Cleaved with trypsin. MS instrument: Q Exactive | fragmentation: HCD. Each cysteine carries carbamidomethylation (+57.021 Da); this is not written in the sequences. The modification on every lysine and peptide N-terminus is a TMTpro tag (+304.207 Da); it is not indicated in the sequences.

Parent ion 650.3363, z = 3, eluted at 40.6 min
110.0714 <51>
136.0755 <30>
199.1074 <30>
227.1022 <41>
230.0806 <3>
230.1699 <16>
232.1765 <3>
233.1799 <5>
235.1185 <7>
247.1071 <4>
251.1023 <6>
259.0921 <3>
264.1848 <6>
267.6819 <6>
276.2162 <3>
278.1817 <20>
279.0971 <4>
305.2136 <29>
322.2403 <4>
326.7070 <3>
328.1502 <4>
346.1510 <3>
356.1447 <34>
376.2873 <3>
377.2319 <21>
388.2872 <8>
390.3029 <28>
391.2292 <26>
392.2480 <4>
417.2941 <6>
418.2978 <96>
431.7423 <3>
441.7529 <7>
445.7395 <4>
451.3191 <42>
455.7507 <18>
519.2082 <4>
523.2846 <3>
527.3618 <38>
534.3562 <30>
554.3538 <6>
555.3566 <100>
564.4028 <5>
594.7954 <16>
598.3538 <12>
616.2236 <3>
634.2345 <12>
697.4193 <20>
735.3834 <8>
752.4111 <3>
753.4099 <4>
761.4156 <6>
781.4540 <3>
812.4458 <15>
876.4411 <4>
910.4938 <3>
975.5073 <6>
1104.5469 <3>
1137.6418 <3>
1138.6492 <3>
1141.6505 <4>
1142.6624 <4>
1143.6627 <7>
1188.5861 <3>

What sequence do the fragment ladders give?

The precursor appears at m/z 650.3363 with charge 3+; its neutral mass is 1947.987 Da.

y series, C-terminal end first, starting from the mass of water plus a proton (19.018):
y1 451.3191: +432.3013 = K(+304.21)
y2 598.3538: +147.0347 = M(+15.99)
y3 761.4156: +163.0618 = Y
y4 876.4411: +115.0255 = D
From the last y ion to the intact peptide (MH+): 1072.55 = a stretch that the mass alone does not identify

b series, reading in from the N-terminus, initial value a proton (1.007):
b1 418.2978: +417.2905 = L/I with the terminal +304.21
b2 555.3566: +137.0588 = H
b4 781.4540: +226.0974 = a gap consistent with E + P
b5 910.4938: +129.0398 = E
b7 1188.5861: +278.0923 = a gap consistent with D + Y, or F + M, or M + M(+15.99)
From the last b ion up to MH+ less water: 742.40 = a stretch that the mass alone does not identify

The complement of y 876.4411 lies 163.07 from b 910.4938: Y

Result: LH(226.0974 Da)EYDYM[+15.9949]K, incomplete where a mass is shown. Mass does not tell L from I, so L stands for either.

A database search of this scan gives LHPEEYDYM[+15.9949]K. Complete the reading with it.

The gap of 226.0974 is PE, calculated 226.095.
Calculated mass 1947.990 Da; observed 1947.987 Da.

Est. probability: 99%
Peak annotations: 555.3566 -> b2, 418.2978 -> b1, 110.0714 -> immonium H, 451.3191 -> y1, 227.1022 -> int(PE), 527.3618 -> a2, 356.1447 -> int(PEE), 534.3562 -> y2-CH4SO, 199.1074 -> int(PE-CO), 136.0755 -> immonium Y, 305.2136 -> cleaved tag, 390.3029 -> a1, 391.2292 -> b4(2+), 697.4193 -> y3-CH4SO, 278.1817 -> b2(2+), 455.7507 -> b5(2+), 594.7954 -> b7(2+), 812.4458 -> y4-CH4SO, 634.2345 -> int(PEEYD), 598.3538 -> y2, 235.1185 -> int(HP), 251.1023 -> int(YD-CO), 975.5073 -> y5-CH4SO, 761.4156 -> y3, 279.0971 -> int(YD), 519.2082 -> int(PEEY), 876.4411 -> y4, 781.4540 -> b4, 910.4938 -> b5, 259.0921 -> int(EE), 1104.5469 -> y6-CH4SO, 1188.5861 -> b7, 326.7070 -> b3(2+)